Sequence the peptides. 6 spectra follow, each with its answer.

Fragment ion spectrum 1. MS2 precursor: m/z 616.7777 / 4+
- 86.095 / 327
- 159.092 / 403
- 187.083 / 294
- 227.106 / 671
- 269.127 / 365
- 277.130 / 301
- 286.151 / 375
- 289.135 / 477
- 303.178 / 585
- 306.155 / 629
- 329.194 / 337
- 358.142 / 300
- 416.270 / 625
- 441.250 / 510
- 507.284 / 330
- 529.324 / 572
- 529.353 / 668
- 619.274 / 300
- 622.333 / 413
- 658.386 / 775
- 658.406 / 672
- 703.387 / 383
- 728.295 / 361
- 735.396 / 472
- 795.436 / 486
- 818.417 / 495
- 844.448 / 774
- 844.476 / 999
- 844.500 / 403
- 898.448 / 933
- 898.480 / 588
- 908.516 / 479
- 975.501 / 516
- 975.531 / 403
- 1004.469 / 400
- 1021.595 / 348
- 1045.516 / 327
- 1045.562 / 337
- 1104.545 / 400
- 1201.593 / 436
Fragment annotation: imm. L/I 86.095, imm. W 159.092, y2-NH3 286.151, y2 303.178, internal PEM 358.142, y4 529.353, y5 658.386, b7-H2O 728.295, y6 844.476, y7 975.501, y8 1104.545, y9 1201.593
Peptide call: GWTGQESLSDSDPEMWELLQR [probable, 90%]

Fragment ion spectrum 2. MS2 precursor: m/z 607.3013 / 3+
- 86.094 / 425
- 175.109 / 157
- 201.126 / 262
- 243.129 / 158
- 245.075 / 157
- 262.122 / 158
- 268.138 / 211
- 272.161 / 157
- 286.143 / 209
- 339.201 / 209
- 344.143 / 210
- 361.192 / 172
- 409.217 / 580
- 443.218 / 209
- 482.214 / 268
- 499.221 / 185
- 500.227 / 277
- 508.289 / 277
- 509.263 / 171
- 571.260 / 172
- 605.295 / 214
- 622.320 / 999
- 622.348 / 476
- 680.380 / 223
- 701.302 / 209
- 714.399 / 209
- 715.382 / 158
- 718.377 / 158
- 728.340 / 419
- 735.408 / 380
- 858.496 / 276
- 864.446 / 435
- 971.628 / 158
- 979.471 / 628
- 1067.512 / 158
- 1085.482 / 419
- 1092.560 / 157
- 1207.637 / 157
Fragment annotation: imm. L/I 86.094, internal DE 245.075, b3 286.143, internal DLD 344.143, y3 409.217, b5-H2O 482.214, b5 500.227, y4 508.289, y5-NH3 605.295, y5 622.320, y6-NH3 718.377, b7 728.340, y6 735.408, y7 864.446, y8 979.471, b10 1085.482, y9 1092.560
Peptide call: EGVVDLDLDELNVYAR [confident, 99%]

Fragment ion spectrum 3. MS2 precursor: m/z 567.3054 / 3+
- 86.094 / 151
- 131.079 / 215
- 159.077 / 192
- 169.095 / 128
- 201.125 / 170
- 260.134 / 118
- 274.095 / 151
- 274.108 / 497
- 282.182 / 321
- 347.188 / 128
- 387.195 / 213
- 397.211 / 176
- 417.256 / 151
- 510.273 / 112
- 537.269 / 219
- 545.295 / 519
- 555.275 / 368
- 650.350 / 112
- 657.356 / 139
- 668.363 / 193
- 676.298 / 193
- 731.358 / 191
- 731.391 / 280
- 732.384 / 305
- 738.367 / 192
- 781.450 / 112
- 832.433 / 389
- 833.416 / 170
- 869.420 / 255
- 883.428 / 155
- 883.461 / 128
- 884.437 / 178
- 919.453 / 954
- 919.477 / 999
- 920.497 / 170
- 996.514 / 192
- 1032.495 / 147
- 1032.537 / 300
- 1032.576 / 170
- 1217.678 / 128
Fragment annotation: imm. L/I 86.094, b2 159.077, internal IS 201.125, b3 274.108, internal LPA 282.182, b4 387.195, internal ADLP 397.211, b6-H2O 537.269, y4 545.295, b6 555.275, b7-H2O 650.350, y11(2+) 657.356, b7 668.363, y5 731.391, b8 781.450, y6 832.433, y7 919.453, y8 1032.537
Peptide call: SADLPAIISTWQELR [confident, 99%]

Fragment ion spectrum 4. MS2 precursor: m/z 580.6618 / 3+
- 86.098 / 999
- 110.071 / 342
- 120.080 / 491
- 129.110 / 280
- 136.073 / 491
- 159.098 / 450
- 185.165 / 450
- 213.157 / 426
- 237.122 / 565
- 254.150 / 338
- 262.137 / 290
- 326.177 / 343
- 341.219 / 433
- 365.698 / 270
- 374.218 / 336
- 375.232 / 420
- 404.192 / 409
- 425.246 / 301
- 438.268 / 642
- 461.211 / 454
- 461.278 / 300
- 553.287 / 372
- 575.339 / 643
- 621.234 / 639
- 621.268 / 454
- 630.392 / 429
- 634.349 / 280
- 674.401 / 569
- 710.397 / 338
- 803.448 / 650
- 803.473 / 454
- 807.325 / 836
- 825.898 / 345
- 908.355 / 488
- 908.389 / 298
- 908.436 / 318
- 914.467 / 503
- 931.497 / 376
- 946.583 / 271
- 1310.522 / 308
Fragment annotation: imm. L/I 86.098, b3-H2O 254.150, y2 262.137, y5 575.339, y6 674.401, b7 710.397, y7 803.448, y8-NH3 914.467, y8 931.497
Peptide call: IASLPVEVQEVSLLDK [probable, 90%]

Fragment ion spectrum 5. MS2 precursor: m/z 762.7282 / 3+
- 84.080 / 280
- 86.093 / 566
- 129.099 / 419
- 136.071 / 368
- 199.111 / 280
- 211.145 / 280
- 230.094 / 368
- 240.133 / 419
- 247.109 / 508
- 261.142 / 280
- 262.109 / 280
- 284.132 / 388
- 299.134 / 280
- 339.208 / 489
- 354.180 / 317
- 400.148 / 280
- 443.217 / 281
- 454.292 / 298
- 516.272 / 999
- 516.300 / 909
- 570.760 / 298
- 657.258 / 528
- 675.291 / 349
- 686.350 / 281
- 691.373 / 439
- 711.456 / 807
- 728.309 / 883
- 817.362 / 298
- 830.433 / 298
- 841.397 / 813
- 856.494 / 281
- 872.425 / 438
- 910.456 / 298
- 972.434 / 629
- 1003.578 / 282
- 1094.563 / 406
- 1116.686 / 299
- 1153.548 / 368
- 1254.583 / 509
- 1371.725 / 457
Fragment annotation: y5 516.272, b6 657.258, b7 728.309, b8 841.397, y8 856.494, b9 972.434, y9 1003.578
Peptide call: FDHGAEAIMPTIFNLIPNSAK [probable, 90%]

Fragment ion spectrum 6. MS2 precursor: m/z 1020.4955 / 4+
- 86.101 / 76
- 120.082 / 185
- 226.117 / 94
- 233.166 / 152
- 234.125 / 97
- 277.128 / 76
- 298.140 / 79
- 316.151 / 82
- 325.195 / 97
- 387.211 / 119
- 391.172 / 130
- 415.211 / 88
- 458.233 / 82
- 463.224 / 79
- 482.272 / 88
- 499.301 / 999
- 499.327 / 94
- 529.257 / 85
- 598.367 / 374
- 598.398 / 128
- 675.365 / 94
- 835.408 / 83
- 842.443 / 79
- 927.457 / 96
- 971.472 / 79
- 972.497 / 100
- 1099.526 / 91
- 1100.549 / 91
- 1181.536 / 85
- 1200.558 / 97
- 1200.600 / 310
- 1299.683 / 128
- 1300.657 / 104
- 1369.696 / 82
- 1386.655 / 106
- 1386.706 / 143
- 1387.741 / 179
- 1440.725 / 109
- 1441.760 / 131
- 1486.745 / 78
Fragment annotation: imm. F 120.082, internal PQ 226.117, a2 233.166, internal LSD-H2O 298.140, internal LSD 316.151, b4 463.224, y4-NH3 482.272, y4 499.301, y5 598.367, b6 675.365, y7 842.443, y8 971.472, y9 1099.526, y10 1200.600, b12 1369.696, y12 1386.706, b13 1440.725
Peptide call: FLSDLVNC[+57.0215]HVIAAPSMVAMFENFVSVTQEEDVPQVR [probable, 90%]

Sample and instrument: The biological source of the sample is Homo sapiens. Peptides were generated by digestion with trypsin. The mass spectrometer was TripleTOF 5600.